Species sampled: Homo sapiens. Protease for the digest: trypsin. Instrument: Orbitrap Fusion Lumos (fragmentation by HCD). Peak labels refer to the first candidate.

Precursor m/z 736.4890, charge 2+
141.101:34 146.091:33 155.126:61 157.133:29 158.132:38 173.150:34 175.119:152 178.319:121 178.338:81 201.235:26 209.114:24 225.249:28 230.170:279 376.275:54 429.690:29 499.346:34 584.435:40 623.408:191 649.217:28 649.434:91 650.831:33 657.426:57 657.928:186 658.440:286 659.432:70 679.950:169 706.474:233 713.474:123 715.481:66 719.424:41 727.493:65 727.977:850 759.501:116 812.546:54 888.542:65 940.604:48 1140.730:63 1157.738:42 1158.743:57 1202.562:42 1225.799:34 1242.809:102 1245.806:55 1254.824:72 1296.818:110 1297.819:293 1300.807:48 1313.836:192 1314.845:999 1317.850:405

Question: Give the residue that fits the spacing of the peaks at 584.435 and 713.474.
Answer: Here the gap is 129.039, a match for glutamate (E) with its residue mass of 129.043.

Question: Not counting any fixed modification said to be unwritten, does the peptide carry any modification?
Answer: Yes, it has a TMT 6/10/11-plex tag on K3 and a TMT 6/10/11-plex tag on K7.

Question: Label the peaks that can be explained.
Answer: y1 +R (175.12); y4 +VQK(+229.16) (759.50); y5 +E (888.54); y6 +K(+229.16) (1245.81); y6++ (623.41); y7++ +I (679.95); b3 +IIK(+229.16) (584.44); b4 +E (713.47); b5 +V (812.55); b6 +Q (940.60); b7++ +K(+229.16) (649.43); precursor-H2O++ (727.49); precursor-NH3++ (727.98); tag ion (230.17)

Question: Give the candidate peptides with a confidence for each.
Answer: {"IIK(+229.16)EVQK(+229.16)R": "99%"}

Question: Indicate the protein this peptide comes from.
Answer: FACT complex subunit SPT16 (SUPT16H, Q9Y5B9), residues 624 to 631.

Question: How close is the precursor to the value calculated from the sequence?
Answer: Calc. m/z 736.4899, error -1.2 ppm.

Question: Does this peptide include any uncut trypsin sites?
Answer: Total missed: 2 (after K3 and K7).

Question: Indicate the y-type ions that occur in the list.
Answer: y1, y4, y5, y6 and y7.